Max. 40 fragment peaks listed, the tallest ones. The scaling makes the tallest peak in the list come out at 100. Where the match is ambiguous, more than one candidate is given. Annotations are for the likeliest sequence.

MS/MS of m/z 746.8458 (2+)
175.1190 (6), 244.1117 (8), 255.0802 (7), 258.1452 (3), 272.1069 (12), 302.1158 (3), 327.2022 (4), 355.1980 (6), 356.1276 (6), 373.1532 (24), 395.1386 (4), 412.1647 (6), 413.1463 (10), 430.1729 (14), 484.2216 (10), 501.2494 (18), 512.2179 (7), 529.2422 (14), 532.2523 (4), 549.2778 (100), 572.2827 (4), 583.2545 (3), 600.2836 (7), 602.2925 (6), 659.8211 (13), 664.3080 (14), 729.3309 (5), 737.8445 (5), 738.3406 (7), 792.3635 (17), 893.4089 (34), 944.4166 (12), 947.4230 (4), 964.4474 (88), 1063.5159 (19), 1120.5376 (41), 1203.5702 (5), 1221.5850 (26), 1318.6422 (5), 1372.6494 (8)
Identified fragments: y1 +R 175.1190 | y4 +PNY 549.2778 | y5 +D 664.3080 | y6 +Q 792.3635 | y7 +T 893.4089 | y8 +A 964.4474 | y9 +V 1063.5159 | y10 +G 1120.5376 | y11 +T 1221.5850 | y12 +P 1318.6422 | y12++ 659.8211 | b2 +C(pam)P 272.1069 | b3 +T 373.1532 | b4 +G 430.1729 | b5 +V 529.2422 | b6 +A 600.2836 | b9 +TQD 944.4166 | y8-NH3 947.4230 | y11-H2O 1203.5702 | y11-H2O++ 602.2925 | b4-H2O 412.1647 | a2 244.1117 | a5 501.2494 | a6 572.2827 | p-H2O++ 737.8445 | p-NH3++ 738.3406 | TGV internal 258.1452 | PTGV internal 355.1980
Proposed sequence: C(pam)PTGVATQDPNYR, probability 0.90
PTMs: propionamide on C1 | Formula: C62H97N19O22S | Error: -0.4 ppm | Explained intensity: 88% | Cleavages seen: 10 of 12 | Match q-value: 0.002 | Source protein: Glutamate synthase [NADPH] large chain (gltB, O67512) | Location: 1128-1140 | Organism: Aquifex aeolicus | Precursor neutral mass: 1491.677 Da

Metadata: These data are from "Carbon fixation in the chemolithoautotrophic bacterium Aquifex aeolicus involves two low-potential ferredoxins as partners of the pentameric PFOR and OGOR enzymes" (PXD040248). Source organism: Aquifex aeolicus. Conditions of this sample: strain: VF5; material: cells; medium: SME mineral medium with H2/CO2 and thiosulfate; time: late exponential phase; extract: soluble fraction. Proteolysis: trypsin. Setup: Q Exactive, HCD.